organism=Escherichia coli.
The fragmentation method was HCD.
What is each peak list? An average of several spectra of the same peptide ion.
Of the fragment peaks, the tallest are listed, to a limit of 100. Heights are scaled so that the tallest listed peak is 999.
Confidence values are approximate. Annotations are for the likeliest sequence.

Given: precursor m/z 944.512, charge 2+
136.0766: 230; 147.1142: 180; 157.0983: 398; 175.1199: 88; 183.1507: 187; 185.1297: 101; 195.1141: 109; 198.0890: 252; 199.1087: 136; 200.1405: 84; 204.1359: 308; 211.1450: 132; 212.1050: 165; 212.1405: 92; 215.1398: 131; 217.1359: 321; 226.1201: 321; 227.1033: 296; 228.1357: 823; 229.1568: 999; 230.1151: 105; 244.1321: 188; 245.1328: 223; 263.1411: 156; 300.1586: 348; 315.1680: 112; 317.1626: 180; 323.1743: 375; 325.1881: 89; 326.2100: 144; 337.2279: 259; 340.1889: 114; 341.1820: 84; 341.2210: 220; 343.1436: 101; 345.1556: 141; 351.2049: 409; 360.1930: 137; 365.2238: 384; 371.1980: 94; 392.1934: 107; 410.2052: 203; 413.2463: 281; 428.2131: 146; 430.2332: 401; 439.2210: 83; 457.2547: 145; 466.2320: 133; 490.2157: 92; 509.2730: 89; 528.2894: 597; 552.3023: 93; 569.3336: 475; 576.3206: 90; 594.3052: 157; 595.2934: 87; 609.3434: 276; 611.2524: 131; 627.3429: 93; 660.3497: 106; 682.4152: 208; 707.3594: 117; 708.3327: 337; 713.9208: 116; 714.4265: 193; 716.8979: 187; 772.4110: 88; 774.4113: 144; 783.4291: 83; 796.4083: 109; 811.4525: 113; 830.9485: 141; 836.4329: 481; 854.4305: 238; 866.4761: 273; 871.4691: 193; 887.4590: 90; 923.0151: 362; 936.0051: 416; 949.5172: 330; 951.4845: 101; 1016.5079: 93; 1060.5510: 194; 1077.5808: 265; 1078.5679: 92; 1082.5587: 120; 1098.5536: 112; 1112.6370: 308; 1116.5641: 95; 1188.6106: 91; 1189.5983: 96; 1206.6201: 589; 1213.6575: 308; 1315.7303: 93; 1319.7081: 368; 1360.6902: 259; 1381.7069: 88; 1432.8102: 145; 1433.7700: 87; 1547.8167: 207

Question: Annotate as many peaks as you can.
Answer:
- y1, 147.1142
- y2, 204.1359
- y3, 351.2049
- y4, 466.2320
- y7, 708.3327
- y8, 836.4329
- y9, 949.5172
- y10, 1077.5808
- y11, 1206.6201
- y12, 1319.7081
- y12 2+, 660.3497
- y13 2+, 716.8979
- y14, 1547.8167
- y14 2+, 774.4113
- y15 2+, 830.9485
- y16 2+, 866.4761
- b1, 157.0983
- b2, 228.1357
- b3, 341.2210
- b5, 569.3336
- b6, 682.4152
- b7, 811.4525
- b16 2+, 871.4691
- y8-NH3 2+, 410.2052
- y10-NH3, 1060.5510
- y11-H2O, 1188.6106
- y11-NH3, 1189.5983
- y11-NH3 2+, 595.2934
- a2, 200.1405
- p-NH3 2+, 936.0051
- ALD internal, 300.1586
- LEQ internal, 371.1980
- ALDL internal, 413.2463
- y10 iso1, 1078.5679

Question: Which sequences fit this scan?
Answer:
  (+43.01)-LALDLLEQIKNGADFGK 0.99

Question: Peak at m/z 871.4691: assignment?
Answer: That peak, m/z 871.4691, is b16 2+: the first 16 residues (LALDLLEQIKNGADFG), charge 2+.